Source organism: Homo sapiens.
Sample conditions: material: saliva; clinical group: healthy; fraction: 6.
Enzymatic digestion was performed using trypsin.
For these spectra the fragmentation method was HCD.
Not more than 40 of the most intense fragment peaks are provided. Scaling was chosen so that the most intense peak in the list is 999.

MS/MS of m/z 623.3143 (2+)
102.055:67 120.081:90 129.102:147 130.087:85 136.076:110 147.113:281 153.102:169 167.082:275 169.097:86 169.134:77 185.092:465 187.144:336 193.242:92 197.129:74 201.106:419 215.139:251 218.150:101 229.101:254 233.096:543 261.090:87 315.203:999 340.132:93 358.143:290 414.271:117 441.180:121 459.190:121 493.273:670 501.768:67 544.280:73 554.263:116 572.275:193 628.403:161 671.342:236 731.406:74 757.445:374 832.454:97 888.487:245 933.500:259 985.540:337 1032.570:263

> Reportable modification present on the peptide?
Yes, as follows: deamidation on Q5.

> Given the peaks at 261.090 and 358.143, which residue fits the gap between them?
Measured gap 97.053 versus residue mass 97.053: a match to proline (P).

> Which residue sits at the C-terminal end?
Lysine, i.e. K.

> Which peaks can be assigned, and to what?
[(102.055, "a1"), (129.102, "y1-H2O"), (130.087, "y1-NH3"), (147.113, "y1"), (169.097, "internal PA"), (169.134, "internal VP-CO"), (187.144, "internal TL-CO"), (197.129, "internal VP"), (201.106, "internal MP-CO"), (215.139, "internal TL"), (218.150, "y2"), (229.101, "internal MP"), (233.096, "a2"), (261.090, "b2"), (315.203, "y3"), (340.132, "b3-H2O"), (358.143, "b3"), (414.271, "y4"), (459.190, "internal PMQ(deam)T"), (493.273, "y9^2"), (572.275, "internal PMQ(deam)TL"), (628.403, "y6"), (671.342, "internal PMQ(deam)TLV"), (757.445, "y7"), (888.487, "y8"), (985.540, "y9")]

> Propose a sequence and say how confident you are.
{"EMPMQ(deam)TLVPAK": "99%"}

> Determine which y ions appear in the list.
y1, y2, y3, y4, y6, y7, y8 and y9.

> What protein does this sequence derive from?
Prosaposin (PSAP, P07602), residues 276 to 286.